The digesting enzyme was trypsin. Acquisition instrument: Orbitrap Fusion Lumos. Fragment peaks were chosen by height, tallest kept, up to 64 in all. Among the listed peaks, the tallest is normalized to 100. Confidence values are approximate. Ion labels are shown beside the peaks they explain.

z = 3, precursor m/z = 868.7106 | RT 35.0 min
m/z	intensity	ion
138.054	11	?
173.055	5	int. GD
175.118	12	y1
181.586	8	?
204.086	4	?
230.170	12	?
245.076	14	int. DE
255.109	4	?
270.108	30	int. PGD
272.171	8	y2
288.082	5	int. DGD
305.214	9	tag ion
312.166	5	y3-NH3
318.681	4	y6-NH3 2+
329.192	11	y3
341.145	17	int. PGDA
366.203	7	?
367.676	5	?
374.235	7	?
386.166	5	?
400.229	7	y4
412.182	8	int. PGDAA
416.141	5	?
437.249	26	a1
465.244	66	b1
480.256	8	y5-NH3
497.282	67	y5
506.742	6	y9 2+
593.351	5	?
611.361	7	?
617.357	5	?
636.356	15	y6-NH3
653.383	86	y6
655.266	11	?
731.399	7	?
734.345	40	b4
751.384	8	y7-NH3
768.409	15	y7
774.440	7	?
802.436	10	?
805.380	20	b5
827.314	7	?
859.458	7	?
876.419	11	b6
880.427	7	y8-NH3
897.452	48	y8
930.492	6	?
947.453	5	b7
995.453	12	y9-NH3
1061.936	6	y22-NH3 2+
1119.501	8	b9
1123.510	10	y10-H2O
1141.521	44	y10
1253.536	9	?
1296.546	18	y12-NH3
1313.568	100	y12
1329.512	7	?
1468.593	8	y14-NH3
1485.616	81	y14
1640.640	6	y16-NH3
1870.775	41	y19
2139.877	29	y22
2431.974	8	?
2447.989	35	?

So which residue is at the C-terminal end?
Arginine (R)

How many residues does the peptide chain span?
The peptide has 23 residues.

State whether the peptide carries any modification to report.
Yes, list a TMTpro tag on the N-terminus and carbamidomethylation on C1.

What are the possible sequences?
1. (+304.21)-C(+57.02)PGDAAAGDGDGDEDEDRPAGPR (confidence 0.99)

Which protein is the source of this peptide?
Chondroadherin-like protein (Chadl, E9Q7T7), residues 356 to 378.

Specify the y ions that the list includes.
y1, y2, y3, y4, y5, y6, y7, y8, y9, y10, y12, y14, y19 and y22.